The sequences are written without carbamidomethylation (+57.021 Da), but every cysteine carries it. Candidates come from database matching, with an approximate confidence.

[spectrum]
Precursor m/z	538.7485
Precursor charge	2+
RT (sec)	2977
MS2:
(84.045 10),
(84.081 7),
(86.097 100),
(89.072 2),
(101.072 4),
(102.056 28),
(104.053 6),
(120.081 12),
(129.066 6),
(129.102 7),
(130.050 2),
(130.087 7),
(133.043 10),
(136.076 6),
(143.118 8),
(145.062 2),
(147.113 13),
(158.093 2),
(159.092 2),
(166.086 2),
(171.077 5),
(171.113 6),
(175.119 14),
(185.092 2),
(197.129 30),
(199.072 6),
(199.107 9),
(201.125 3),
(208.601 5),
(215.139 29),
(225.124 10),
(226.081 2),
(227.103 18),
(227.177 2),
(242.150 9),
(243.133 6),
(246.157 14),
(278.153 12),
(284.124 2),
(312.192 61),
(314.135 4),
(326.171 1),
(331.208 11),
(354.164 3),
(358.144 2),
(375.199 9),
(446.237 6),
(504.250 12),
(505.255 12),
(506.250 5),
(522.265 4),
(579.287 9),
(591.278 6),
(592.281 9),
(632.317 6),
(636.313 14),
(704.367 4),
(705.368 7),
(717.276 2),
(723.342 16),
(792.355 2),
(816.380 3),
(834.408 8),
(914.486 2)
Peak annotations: 175.119 is y1 +R, 246.157 is y2 +A, 375.199 is y3 +E, 522.265 is y4 +F, 579.287 is y5 +G, 636.313 is y6 +G, 723.342 is y7 +S, 225.124 is b2 +[Gln->pyro-Glu]-QL, 354.164 is b3 +E, 158.093 is y1-NH3, 84.045 is a1, 197.129 is a2, 326.171 is a3, 145.062 is internal SG, 215.139 is internal LE-CO, 243.133 is internal LE, 86.097 is imm L/I, 101.072 is imm Q, 102.056 is imm E, 120.081 is imm F
Assignment: [Gln->pyro-Glu]-QLESGGFEAR
Est. probability: 0.90
Other contenders: none
Mods: cyclisation to pyroglutamate on the N-terminus
Mass error: -10.2 ppm
Matched intensity: 50%
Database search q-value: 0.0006
Protein match: Exocyst complex component 8 (EXOC8, A0ABI7XLJ6)
Protein positions: 16-25
Taxon: Felis catus

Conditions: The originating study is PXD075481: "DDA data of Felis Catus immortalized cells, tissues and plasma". This sample is of Felis catus origin. The peptides come from proteins digested with trypsin. The spectra come from Q Exactive HF, and fragmentation was by HCD.